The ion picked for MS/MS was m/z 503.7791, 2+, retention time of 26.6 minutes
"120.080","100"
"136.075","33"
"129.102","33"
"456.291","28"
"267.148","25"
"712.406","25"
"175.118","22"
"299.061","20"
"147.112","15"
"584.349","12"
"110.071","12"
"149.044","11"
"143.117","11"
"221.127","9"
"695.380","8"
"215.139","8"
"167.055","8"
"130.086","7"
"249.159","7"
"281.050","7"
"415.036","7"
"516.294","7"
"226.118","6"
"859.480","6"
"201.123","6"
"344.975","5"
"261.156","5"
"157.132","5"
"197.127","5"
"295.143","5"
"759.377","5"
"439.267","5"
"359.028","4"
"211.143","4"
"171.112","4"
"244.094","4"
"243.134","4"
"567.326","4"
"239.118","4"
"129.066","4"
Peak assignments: y1 +R at 175.118; y4 +PAL at 456.291; y5 +Q at 584.349; y6 +Q at 712.406; y7 +F at 859.480; b2 +FF at 295.143; y4-NH3 at 439.267; y5-NH3 at 567.326; y6-NH3 at 695.380; a2 at 267.148; internal QP at 226.118; imm. F at 120.080
Call: FFQQPALR
ID confidence: confident
Runners-up: none close
Mods: none
Molecular formula: C48H71N13O11
Bonds covered: 5 of 7
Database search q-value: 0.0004
Neutral mass: 1005.544 Da

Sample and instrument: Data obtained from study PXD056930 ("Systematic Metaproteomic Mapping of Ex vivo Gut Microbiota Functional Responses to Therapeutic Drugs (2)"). Sample conditions: organism: human gut metagenome; material: feces (ex vivo cultured gut microbiota). Digestion of the proteins employed trypsin. Fragmentation was carried out by HCD, with Orbitrap Exploris 480 as the instrument.